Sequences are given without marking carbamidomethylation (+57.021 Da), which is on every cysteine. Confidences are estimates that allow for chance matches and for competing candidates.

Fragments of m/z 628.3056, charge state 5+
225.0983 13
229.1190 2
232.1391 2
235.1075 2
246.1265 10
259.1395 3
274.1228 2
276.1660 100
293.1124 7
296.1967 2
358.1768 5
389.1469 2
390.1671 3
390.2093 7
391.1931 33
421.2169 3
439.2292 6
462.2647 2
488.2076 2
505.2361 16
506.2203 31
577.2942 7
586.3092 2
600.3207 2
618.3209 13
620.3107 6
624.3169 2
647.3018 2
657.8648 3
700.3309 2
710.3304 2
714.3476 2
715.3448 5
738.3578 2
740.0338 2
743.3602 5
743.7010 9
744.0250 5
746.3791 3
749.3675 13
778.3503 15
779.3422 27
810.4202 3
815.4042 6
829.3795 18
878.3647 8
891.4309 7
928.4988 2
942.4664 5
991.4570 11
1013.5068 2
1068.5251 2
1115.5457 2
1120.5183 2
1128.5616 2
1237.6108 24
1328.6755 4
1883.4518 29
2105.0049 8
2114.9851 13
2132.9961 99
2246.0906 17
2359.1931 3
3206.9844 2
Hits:
* HSTIFENLAN[Deamidated]KADRDQYELLCLDNTR (uncertain, 50%)
* HSTIFENLANKADRDQ[Deamidated]YELLCLDNTR (outside chance, 20%)
* HSTIFENLANKADRDQYELLCLDNTR at M+1 (outside chance, 15%)
* HSTIFENLANKADR[Deamidated]DQYELLCLDNTR (outside chance, 10%)
Observed mass: 3136.492 Da
Fragment annotation, taking the likeliest candidate:
225.0983 13 b2
229.1190 2 none
232.1391 2 none
235.1075 2 none
246.1265 10 none
259.1395 3 y2-NH3
274.1228 2 none
276.1660 100 y2
293.1124 7 none
296.1967 2 none
358.1768 5 b6²⁺
389.1469 2 int. CLD
390.1671 3 none
390.2093 7 y3
391.1931 33 none
421.2169 3 b4-H2O
439.2292 6 b4
462.2647 2 none
488.2076 2 y4-NH3
505.2361 16 y4
506.2203 31 none
577.2942 7 none
586.3092 2 none
600.3207 2 none
618.3209 13 y5
620.3107 6 none
624.3169 2 none
647.3018 2 none
657.8648 3 none
700.3309 2 none
710.3304 2 none
714.3476 2 none
715.3448 5 b6
738.3578 2 none
740.0338 2 none
743.3602 5 none
743.7010 9 none
744.0250 5 none
746.3791 3 none
749.3675 13 none
778.3503 15 y6
779.3422 27 none
810.4202 3 none
815.4042 6 none
829.3795 18 b7
878.3647 8 none
891.4309 7 y7
928.4988 2 none
942.4664 5 b8
991.4570 11 none
1013.5068 2 b9
1068.5251 2 none
1115.5457 2 y9-H2O
1120.5183 2 none
1128.5616 2 none
1237.6108 24 none
1328.6755 4 none
1883.4518 29 none
2105.0049 8 none
2114.9851 13 none
2132.9961 99 none
2246.0906 17 none
2359.1931 3 none
3206.9844 2 none

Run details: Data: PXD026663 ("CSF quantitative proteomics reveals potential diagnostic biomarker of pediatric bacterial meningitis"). Organism: Homo sapiens. Sample details: material: cerebrospinal fluid. Proteolysis was carried out with trypsin. Spectrometer: Q Exactive. Fragments with a clear isotope pattern were recalculated as singly charged ions.